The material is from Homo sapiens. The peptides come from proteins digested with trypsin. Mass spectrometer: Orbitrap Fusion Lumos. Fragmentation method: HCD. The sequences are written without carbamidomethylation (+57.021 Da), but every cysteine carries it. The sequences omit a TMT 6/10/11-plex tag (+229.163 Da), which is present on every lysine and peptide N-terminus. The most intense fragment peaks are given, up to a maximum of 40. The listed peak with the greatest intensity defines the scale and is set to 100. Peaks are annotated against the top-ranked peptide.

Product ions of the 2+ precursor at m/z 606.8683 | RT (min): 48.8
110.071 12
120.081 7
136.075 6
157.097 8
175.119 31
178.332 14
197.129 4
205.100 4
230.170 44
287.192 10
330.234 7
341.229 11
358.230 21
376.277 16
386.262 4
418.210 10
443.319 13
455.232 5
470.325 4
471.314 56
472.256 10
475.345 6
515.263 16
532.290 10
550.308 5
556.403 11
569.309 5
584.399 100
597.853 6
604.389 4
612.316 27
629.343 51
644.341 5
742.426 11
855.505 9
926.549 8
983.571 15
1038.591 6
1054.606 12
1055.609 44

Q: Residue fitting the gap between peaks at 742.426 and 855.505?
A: They sit 113.079 apart, and that matches leucine or isoleucine (L/I) (residue mass 113.084).

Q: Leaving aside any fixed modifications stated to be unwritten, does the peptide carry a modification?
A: No reportable modification.

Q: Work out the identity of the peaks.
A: 136.075 [immonium Y], 175.119 [y1], 230.170 [cleaved tag], 287.192 [b1], 330.234 [a2], 358.230 [b2], 418.210 [y3-NH3], 443.319 [a3], 455.232 [int PPPY], 471.314 [b3], 515.263 [y4-NH3], 532.290 [y4], 556.403 [a4], 584.399 [b4], 612.316 [y5-NH3], 629.343 [y5], 742.426 [y6], 855.505 [y7], 926.549 [y8]

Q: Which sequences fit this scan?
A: GALLPPPYR
Chance of being right: 99%
Alternative assignments: none

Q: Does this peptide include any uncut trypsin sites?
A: No missed sites.

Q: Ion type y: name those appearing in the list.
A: y1, y4, y5, y6, y7 and y8.